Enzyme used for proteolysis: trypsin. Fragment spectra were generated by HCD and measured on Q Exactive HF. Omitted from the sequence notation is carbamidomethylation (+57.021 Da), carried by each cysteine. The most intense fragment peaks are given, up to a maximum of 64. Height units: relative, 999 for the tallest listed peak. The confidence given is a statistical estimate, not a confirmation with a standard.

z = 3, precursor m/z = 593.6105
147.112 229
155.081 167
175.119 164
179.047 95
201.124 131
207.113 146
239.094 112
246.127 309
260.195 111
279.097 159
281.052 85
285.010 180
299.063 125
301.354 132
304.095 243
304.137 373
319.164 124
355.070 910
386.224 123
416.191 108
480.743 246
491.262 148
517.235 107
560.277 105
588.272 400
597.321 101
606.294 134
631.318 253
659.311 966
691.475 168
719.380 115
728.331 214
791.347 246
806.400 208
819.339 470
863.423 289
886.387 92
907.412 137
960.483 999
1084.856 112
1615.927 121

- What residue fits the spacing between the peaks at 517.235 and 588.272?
  The gap comes to 71.037. The residue that fits is alanine (A), residue mass 71.037.

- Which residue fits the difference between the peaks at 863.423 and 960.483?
  Peak-to-peak difference 97.060; matches proline (P), residue mass 97.053.

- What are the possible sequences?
  * GRSDTAACPGSLDCALK, 0.99

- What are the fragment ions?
  y1 (147.112); y2 (260.195); y4 (491.262); y5 (606.294); y6 (719.380); y7 (806.400); y8 (863.423); y9 (960.483); y9(2+) (480.743); b4 (416.191); b5 (517.235); b6 (588.272); b7 (659.311); b8 (819.339); a6 (560.277); a7 (631.318); a8 (791.347); internal-PG (155.081); internal-SL (201.124)

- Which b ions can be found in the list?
  b4, b5, b6, b7 and b8.

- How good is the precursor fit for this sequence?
  The computed m/z is 593.6102; the error is therefore +0.5 ppm.

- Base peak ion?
  At m/z 960.483: y9, corresponding to the last 9 residues (PGSLDCALK), charge 1+.

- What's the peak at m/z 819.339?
  m/z 819.339 = b8; the first 8 residues (GRSDTAAC), charge 1+.